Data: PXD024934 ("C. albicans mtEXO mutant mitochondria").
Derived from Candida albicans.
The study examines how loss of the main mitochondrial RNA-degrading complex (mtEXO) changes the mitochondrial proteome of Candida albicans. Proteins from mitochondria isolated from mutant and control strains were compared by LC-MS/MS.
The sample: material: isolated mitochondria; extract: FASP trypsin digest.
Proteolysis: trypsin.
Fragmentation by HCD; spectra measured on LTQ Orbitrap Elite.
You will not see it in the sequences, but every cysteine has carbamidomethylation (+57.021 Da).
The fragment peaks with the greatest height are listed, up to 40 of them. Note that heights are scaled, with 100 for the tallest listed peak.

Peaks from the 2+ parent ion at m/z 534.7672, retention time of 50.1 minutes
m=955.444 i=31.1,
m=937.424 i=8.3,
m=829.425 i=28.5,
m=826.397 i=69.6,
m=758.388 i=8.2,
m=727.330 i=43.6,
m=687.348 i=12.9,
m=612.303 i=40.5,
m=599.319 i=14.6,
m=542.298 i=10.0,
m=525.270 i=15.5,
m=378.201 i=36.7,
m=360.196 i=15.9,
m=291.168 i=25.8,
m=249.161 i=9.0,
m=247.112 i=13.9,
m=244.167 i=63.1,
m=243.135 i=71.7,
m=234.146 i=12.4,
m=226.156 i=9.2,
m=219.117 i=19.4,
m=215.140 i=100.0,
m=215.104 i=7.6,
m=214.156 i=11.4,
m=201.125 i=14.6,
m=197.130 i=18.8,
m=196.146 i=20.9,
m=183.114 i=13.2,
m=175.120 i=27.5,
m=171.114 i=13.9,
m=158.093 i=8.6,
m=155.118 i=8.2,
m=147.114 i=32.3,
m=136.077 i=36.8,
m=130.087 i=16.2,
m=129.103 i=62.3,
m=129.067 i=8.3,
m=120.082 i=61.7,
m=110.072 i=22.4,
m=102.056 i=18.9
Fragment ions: 147.114: y1, 234.146: y2, 291.168: y3, 378.201: y4, 525.270: y5, 612.303: y6, 727.330: y7, 826.397: y8, 955.444: y9, 243.135: b2, 129.103: y1-H2O, 130.087: y1-NH3, 937.424: y9-H2O, 215.140: a2, 215.104: internal VD, 102.056: immonium E, 120.082: immonium F
Best match: IEVDSFSGSK (almost certain)
Mass error: +5.9 ppm
Matched intensity: 61%
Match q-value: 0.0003
Protein: Large ribosomal subunit protein eL24 (RPL24A, Q5A6A1)
Residues: 3-12
Protein's organism: Candida albicans
Order not fixed by the main ion series: none